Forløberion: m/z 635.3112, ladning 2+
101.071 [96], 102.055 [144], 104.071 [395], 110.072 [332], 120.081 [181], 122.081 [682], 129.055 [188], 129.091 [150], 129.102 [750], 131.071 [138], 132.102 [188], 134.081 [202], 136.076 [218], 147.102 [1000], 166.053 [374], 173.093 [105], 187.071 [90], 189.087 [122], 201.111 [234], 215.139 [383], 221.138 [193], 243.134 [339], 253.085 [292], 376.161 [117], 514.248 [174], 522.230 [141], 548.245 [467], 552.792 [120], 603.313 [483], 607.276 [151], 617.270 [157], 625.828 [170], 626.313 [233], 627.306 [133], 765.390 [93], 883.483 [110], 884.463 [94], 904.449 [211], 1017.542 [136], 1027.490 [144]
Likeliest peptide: LEFDRKDISM(ox) 99%
Modifications: oxidation on M10
Molecular formula: C54H88N14O19S
Cleavages seen: 5 of 9
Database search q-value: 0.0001
Source protein: Dynein axonemal assembly factor 10 (DNAAF10, Q96MX6)
Taxon: Homo sapiens
Order not fixed by the main ion series: L1-E2, F3-D4, R5-D7
Fragment annotation:
101.071 [96] (n/a), 102.055 [144] (E immonium), 104.071 [395] (n/a), 110.072 [332] (n/a), 120.081 [181] (F immonium), 122.081 [682] (n/a), 129.055 [188] (n/a), 129.091 [150] (n/a), 129.102 [750] (n/a), 131.071 [138] (n/a), 132.102 [188] (n/a), 134.081 [202] (n/a), 136.076 [218] (n/a), 147.102 [1000] (n/a), 166.053 [374] (y1), 173.093 [105] (n/a), 187.071 [90] (n/a), 189.087 [122] (y2-CH4SO), 201.111 [234] (n/a), 215.139 [383] (a2), 221.138 [193] (n/a), 243.134 [339] (b2), 253.085 [292] (y2), 376.161 [117] (n/a), 514.248 [174] (y8^2), 522.230 [141] (n/a), 548.245 [467] (internal EFDR), 552.792 [120] (b9^2), 603.313 [483] (prec-CH4SO^2), 607.276 [151] (n/a), 617.270 [157] (n/a), 625.828 [170] (n/a), 626.313 [233] (prec-H2O^2), 627.306 [133] (n/a), 765.390 [93] (y6), 883.483 [110] (n/a), 884.463 [94] (n/a), 904.449 [211] (b7), 1017.542 [136] (b8), 1027.490 [144] (y8)

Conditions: Species of origin: Homo sapiens. The sample: strain: HMy2.C1R transfected with HLA-B*40:02; material: B lymphoblastoid cells; extract: HLA class I-bound peptides (W6/32 immunoaffinity, acid elution). No protease was used to prepare these peptides. Instrument used: Q Exactive. Fragmentation used: HCD.